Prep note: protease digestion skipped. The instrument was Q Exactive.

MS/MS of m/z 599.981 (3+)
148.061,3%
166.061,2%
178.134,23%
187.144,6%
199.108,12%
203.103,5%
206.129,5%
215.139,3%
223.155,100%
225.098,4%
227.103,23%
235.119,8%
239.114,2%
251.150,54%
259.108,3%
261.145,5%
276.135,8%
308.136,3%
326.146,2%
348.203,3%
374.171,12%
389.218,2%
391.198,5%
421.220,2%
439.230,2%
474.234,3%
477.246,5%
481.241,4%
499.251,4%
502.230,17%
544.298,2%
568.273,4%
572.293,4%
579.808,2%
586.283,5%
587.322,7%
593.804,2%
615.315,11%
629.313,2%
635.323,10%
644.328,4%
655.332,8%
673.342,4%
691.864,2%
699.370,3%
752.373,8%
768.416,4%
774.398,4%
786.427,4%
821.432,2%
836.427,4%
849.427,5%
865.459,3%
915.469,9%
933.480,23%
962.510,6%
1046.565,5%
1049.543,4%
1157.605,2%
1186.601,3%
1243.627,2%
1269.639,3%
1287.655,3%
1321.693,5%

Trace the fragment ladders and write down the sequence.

The precursor is at m/z 599.981, its charge is 3+, and its neutral mass is 1796.921 Da.

Starting from water plus a proton (19.018), the y series reads from the C-terminus:
y1 148.061: +129.043 = E
y2 261.145: +113.084 = L/I
y4 499.251: +238.106 = a mass that would fit H + T
y5 586.283: +87.032 = S
y6 699.370: +113.087 = L/I
y7 836.427: +137.057 = H
y8 933.480: +97.053 = P
y9 1046.565: +113.085 = L/I
y11 1321.693: +275.128 = a mass that would fit F + Q, or K + M(+15.99)
From: last y ion; to: whole peptide (MH+); difference: 476.24 = a stretch of undetermined residues

From the N-terminus, the b series, with one proton (1.007) as its origin:
b2 251.150: +250.143 = a mass that would fit H + L/I
b3 348.203: +97.053 = P
b4 477.246: +129.043 = E
b6 752.373: +275.127 = a mass that would fit F + Q, or K + M(+15.99)
b7 865.459: +113.086 = L/I
b8 962.510: +97.051 = P

These steps get as far as [250.143]PE[275.127]LPHLS[238.106]LE, leaving the gaps open. L = Leu or Ile.

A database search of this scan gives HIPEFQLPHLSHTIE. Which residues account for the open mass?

HI weighs 250.143, for the gap of 250.143.
FQ weighs 275.127, for the gap of 275.127.
HT weighs 238.107, for the gap of 238.106.
The peptide's calculated mass is 1796.921 Da.

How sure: secure, 99%
Peak labels: 148.06 -> y1; 261.15 -> y2; 499.25 -> y4; 586.28 -> y5; 699.37 -> y6; 836.43 -> y7; 933.48 -> y8; 1046.57 -> y9; 1321.69 -> y11; 774.40 -> y13²⁺; 251.15 -> b2; 348.20 -> b3; 477.25 -> b4; 752.37 -> b6; 865.46 -> b7; 962.51 -> b8; 481.24 -> y4-H2O; 568.27 -> y5-H2O; 915.47 -> y8-H2O; 1157.61 -> y10-NH3; 223.16 -> a2; 187.14 -> internal TI-CO; 199.11 -> internal PE-CO; 215.14 -> internal TI; 225.10 -> internal SH; 227.10 -> internal PE; 235.12 -> internal PH; 239.11 -> internal HT; 276.14 -> internal FQ; 308.14 -> internal SHT-H2O; 326.15 -> internal SHT; 374.17 -> internal PEF; 389.22 -> internal FQL; 439.23 -> internal LSHT; 502.23 -> internal PEFQ; 572.29 -> internal PHLSH; 615.32 -> internal PEFQL; 673.34 -> internal PHLSHT